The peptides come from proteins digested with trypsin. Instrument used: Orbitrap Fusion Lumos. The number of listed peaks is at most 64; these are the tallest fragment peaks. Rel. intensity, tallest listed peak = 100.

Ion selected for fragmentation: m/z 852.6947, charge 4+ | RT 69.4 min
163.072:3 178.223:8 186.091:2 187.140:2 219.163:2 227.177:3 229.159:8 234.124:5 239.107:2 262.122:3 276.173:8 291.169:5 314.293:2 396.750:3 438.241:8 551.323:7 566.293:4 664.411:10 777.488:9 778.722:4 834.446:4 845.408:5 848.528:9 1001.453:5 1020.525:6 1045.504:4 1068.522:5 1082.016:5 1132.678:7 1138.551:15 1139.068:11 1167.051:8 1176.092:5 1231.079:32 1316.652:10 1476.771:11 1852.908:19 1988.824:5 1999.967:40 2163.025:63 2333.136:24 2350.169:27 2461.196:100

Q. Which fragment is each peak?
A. 163.07 is y2 | 186.09 is GQ internal | 227.18 is IL internal | 234.12 is a2 | 262.12 is b2 | 276.17 is FK internal | 291.17 is y3 | 438.24 is y4 | 551.32 is y5 | 664.41 is y6 | 777.49 is y7 | 845.41 is b14(2+) | 848.53 is y8 | 1082.02 is b17(2+) | 1132.68 is y11 | 1138.55 is b18(2+) | 1167.05 is b19(2+) | 1231.08 is b20(2+) | 1476.77 is b25-H2O(2+) | 1852.91 is b15 | 1999.97 is b16 | 2163.03 is b17 | 2333.14 is b19 | 2461.20 is b20

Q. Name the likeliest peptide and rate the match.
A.
* NFGSYVTHETRHFIYFYLGQVAILLFKSG: 99%

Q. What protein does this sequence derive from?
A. Dynein light chain 1, cytoplasmic (ctp, Q24117), residues 61 to 89 (other genes whose proteins hold it: 1).